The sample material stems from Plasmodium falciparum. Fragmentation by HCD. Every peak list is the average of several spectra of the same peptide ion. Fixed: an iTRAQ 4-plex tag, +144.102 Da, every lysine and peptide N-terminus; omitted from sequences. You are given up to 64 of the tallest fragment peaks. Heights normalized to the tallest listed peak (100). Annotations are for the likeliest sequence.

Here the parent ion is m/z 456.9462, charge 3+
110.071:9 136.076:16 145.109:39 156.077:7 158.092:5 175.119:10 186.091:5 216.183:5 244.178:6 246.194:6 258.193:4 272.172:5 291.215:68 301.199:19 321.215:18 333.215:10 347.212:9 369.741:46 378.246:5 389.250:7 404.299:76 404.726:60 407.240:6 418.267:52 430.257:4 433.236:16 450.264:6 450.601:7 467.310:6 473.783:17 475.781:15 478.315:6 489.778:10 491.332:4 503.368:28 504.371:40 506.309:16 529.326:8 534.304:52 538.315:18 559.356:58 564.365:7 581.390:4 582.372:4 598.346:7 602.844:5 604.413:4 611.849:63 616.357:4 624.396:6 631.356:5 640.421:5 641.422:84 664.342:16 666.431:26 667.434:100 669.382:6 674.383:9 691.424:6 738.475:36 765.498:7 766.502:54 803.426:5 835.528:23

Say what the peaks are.
175.12 = y1; 272.17 = y2; 641.42 = y4; 321.22 = y4(2+); 738.48 = y5; 369.74 = y5(2+); 835.53 = y6; 418.27 = y6(2+); 258.19 = b1; 534.30 = b3; 631.36 = b4; 158.09 = y1-17; 624.40 = y4-17; 473.78 = y7-18(2+); 506.31 = a3; 467.31 = internal-PPK; 564.37 = internal-PPPK; 145.11 = whole tag

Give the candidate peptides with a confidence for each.
IFEPPPKPR (99%)

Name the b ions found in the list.
b1, b3 and b4.

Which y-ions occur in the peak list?
y1, y2, y4, y5 and y6.

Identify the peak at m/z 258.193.
m/z 258.193 is identified as b1, representing the first residue (I), charge 1+.